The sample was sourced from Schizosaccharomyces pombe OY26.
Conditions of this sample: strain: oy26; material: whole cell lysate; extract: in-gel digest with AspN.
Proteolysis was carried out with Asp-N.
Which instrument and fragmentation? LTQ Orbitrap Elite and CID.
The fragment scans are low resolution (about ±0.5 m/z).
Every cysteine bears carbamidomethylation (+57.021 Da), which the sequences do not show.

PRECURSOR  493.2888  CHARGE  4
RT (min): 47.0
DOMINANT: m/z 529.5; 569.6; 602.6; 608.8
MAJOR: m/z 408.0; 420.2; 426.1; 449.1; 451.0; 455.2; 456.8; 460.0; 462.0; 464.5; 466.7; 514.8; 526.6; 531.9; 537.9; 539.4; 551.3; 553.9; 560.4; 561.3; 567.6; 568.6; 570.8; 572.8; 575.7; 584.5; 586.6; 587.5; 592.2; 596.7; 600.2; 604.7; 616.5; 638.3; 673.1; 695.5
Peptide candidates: {"VLRVVKHTEGPKQFGKF": 0.99}
Mods: none
Calculated monoisotopic mass: 1969.1262 Da
Share of listed intensity explained: 35%
Protein's organism: Schizosaccharomyces pombe
Observed mass: 1969.126 Da
Specificity: one end was not made by the enzyme
Residues the ladder does not order: V1-K6, T8-E9, Q13-K16
Fragment annotation: 455.2 -> y8^2+ | 569.6 -> y10^2+ | 638.3 -> y11^2+ | 695.5 -> b6 | 531.9 -> b9^2+ | 560.4 -> b10^2+ | 608.8 -> b11^2+ | 673.1 -> b12^2+ | 602.6 -> b16^3+